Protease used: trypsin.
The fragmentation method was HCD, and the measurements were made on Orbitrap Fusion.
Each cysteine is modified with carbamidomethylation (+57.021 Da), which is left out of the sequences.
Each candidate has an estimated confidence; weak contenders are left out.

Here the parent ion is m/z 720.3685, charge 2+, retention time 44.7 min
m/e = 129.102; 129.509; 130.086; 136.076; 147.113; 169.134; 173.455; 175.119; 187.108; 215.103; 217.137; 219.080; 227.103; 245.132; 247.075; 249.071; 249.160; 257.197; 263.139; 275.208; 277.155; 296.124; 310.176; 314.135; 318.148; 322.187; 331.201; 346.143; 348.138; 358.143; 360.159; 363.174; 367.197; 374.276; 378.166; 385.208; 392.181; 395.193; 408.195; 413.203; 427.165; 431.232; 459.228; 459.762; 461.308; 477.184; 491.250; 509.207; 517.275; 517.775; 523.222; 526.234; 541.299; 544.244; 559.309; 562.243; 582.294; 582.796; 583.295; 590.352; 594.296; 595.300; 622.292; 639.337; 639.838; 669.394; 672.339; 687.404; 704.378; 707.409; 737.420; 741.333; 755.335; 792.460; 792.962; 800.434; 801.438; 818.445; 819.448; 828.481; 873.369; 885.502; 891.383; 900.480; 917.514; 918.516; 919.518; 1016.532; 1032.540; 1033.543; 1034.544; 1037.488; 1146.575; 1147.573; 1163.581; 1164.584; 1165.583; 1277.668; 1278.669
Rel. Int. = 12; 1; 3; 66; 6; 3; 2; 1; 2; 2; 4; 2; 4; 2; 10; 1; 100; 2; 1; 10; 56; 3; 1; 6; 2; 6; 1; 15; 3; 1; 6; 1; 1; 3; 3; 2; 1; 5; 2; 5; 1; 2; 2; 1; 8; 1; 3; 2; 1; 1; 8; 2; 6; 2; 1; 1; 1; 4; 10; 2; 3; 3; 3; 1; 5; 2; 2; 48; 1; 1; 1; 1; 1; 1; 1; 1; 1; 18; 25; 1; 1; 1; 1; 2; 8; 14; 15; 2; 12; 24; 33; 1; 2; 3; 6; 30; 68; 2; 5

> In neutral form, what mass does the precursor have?
M = (m/z − 1.00728) × 2 = 1438.722 Da.

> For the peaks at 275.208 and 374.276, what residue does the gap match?
The observed gap, 99.068, agrees with the residue mass of valine (V), 99.068.

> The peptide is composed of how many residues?
The peptide has 12 residues.

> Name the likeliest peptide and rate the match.
YLMDVMPESVKK (secure, 99%)

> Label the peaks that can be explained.
y1-H2O 129.102
y1-NH3 130.086
Y immonium 136.076
y1 147.113
int. SV 187.108
int. DV 215.103
int. LM-CO 217.137
int. MD-CO 219.080
int. PE 227.103
int. LM 245.132
int. MD 247.075
a2 249.160
y2-H2O 257.197
y2 275.208
b2 277.155
int. PES-H2O 296.124
int. PES 314.135
int. MDV 346.143
int. MPE 358.143
int. LMD 360.159
y3 374.276
b3 408.195
int. PESV 413.203
int. LMDV 459.228
y4 461.308
int. MDVM 477.184
b4 523.222
int. PESVK 541.299
y10²⁺ 582.294
y5 590.352
a5 594.296
b5 622.292
y6-H2O 669.394
y6 687.404
y7-H2O 800.434
y7 818.445
y8-NH3 900.480
y8 917.514
y9 1032.540
y10 1163.581

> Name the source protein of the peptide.
Pyruvate-ferredoxin/flavodoxin oxidoreductase (por, A0AA86AQI5, Sulfurospirillum multivorans), residues 312 to 323.

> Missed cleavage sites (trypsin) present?
Yes, 1: after K11.

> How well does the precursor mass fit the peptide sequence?
The error is +1.7 ppm relative to the theoretical m/z of 720.3673.

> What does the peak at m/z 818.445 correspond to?
The ion at m/z 818.445 is y7, corresponding to the last 7 residues (MPESVKK), charge 1+.